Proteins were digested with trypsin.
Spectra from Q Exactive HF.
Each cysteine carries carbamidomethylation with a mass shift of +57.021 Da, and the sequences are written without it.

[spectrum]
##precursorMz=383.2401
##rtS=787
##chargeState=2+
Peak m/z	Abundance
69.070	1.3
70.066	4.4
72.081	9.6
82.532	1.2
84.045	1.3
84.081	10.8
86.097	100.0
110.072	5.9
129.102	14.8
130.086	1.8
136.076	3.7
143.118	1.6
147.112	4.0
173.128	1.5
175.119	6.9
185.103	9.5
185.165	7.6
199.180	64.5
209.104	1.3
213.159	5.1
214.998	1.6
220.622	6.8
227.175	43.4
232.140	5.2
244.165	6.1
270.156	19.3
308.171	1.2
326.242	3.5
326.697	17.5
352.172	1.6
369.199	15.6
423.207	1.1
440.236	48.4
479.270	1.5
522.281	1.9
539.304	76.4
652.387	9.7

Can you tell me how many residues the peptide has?
It has 7 residues.

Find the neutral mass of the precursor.
Using (m/z − 1.00728) × 2, the mass is 764.466 Da.

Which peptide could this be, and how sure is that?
{"ILVAHGR": "99%"}

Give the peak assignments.
ion	m/z
y1 +R	175.119
y2 +G	232.140
y3 +H	369.199
y4 +A	440.236
y4^2	220.622
y5 +V	539.304
y5^2	270.156
y6 +L	652.387
y6^2	326.697
b2 +IL	227.175
b3 +V	326.242
y3-17	352.172
y4-17	423.207
y5-17	522.281
a2	199.180
LV-28 internal	185.165
AH internal	209.104
LV internal	213.159
VAH internal	308.171
V immonium	72.081
L/I immonium	86.097
H immonium	110.072

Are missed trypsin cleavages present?
Zero.